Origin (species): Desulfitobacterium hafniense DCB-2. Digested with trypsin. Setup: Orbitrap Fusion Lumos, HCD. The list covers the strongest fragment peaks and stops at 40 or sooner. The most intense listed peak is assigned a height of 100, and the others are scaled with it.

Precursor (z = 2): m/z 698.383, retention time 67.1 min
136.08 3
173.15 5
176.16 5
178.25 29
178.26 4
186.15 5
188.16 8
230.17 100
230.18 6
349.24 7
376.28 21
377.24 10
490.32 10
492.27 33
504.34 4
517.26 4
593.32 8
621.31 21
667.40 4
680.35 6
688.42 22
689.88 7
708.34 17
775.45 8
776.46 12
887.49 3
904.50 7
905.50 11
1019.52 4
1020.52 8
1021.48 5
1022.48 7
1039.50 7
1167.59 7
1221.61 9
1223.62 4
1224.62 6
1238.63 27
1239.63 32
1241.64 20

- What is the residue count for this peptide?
  Peptide length = 8 residues.

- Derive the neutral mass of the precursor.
  The calculation (m/z − 1.00728) × 2 returns 1394.751 Da.

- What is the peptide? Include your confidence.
  [TMT6plex]-FDESPTNK[TMT6plex] [0.99]

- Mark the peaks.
  tag ion at 230.17; a1 at 349.24; y1 at 376.28; b1 at 377.24; y2 at 490.32; b2 at 492.27; a3 at 593.32; b3 at 621.31; a4 at 680.35; y4 at 688.42; b4 at 708.34; y5 at 775.45; y6 at 904.50; y7 at 1019.52

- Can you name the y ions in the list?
  y1, y2, y4, y5, y6 and y7.

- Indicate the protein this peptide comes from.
  IMP dehydrogenase (Dhaf_3214, B8G1I1), residues 387 to 394.